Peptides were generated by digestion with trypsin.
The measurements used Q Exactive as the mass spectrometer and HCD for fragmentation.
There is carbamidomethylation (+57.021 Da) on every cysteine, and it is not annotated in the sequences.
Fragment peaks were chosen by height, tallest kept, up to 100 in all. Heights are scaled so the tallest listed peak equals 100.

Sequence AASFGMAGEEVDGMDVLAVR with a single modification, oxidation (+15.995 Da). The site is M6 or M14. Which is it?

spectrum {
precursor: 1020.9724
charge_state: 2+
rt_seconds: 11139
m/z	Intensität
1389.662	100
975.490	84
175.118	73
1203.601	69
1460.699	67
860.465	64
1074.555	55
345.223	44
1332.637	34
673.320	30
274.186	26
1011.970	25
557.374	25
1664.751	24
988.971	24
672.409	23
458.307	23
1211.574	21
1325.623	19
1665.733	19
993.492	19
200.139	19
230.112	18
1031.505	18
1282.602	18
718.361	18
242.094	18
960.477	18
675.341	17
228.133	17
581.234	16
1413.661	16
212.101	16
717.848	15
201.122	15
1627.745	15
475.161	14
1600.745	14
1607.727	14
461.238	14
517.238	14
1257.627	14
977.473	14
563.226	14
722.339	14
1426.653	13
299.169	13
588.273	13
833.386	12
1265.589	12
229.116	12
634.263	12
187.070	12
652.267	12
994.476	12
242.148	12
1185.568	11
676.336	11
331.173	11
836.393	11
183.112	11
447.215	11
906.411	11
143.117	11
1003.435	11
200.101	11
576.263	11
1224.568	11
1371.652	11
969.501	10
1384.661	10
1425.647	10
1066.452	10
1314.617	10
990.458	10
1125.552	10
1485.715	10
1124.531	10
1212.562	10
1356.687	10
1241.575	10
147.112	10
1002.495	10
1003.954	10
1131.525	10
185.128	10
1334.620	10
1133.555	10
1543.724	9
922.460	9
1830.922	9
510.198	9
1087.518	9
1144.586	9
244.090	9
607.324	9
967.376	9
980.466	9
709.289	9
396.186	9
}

The signal assigned to y9+ at 975.490, y11+ at 1203.601 and y13+ at 1389.662 is compatible with M6 and not with M14. The site of modification is M6; the peptide is AASFGM[+15.9949]AGEEVDGMDVLAVR.

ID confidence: confident
Assigned peaks:
y1+: 175.118
internal-LA: 185.128
internal-GE: 187.070
internal-EV-CO: 201.122
b3-H2O+: 212.101
internal-EV: 229.116
b3+: 230.112
y2+: 274.186
y3+: 345.223
y4+: 458.307
b6-CH4SO+: 517.238
y5+: 557.374
b6-H2O+: 563.226
b6+: 581.234
b7-CH4SO+: 588.273
b7-H2O+: 634.263
b7+: 652.267
y6+: 672.409
b8+: 709.289
y14-NH3++: 722.339
y8+: 860.465
y17++: 906.411
b10+: 967.376
y9+: 975.490
precursor-CH4SO++: 988.971
precursor-H2O++: 1011.970
b11+: 1066.452
y10+: 1074.555
y11+: 1203.601
y12-H2O+: 1314.617
y12+: 1332.637
y13-H2O+: 1371.652
y13+: 1389.662
y14+: 1460.699
y15+: 1607.727
y16+: 1664.751